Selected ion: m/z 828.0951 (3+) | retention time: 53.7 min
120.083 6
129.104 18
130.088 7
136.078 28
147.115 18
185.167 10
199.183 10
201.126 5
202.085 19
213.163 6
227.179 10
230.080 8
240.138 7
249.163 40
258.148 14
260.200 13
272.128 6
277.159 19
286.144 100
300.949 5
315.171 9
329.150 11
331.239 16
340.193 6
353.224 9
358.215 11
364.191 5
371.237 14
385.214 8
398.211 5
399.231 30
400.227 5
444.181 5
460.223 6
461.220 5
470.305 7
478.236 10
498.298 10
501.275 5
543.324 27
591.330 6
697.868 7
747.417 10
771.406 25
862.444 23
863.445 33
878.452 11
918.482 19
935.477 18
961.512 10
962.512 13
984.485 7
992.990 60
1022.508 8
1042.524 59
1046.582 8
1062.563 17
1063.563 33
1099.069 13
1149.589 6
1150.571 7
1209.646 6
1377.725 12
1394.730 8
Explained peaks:
147.115,y1 +K
260.200,y2 +L
331.239,y3 +A
918.482,y8
1046.582,y9 +K
1209.646,y10 +Y
1394.730,y12 +GQ
697.868,y12 2+
771.406,y13 2+ +F
878.452,y15 2+ +VD
935.477,y16 2+ +N
992.990,y17 2+ +D
1042.524,y18 2+ +V
1099.069,y19 2+ +L
286.144,b3 +GDL
399.231,b4 +L
498.298,b5 +V
129.104,y1-H2O
130.088,y1-NH3
984.485,y17-NH3 2+
258.148,a3
371.237,a4
470.305,a5
185.167,internal LV-CO
199.183,internal LL-CO
202.085,internal DN-CO
213.163,internal LV
227.179,internal LL
230.080,internal DN
315.171,internal KGE
329.150,internal VDN
444.181,internal DNVD
478.236,internal YKGE
120.083,immonium F
136.078,immonium Y
Match: GDLLVDNVDFGQYKGEC[Carbamidomethyl]QIALK (prob. 99%)
Modifications: carbamidomethylation on C17
Elemental formula: C109H172N28O36S
Monoisotopic mass: 2481.2210 Da
Bonds covered: 13 of 21
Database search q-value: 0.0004
Observed mass: 2481.263 Da
Order taken from the database: G1-L3, V8-D9, G11-Q12, G15-I19

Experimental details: Recorded for this sample: material: bacterial cells; medium: meat simulation medium; time: exponential growth phase. Proteolytic enzyme: trypsin. Instrument used: Q Exactive HF-X. Fragmentation used: HCD.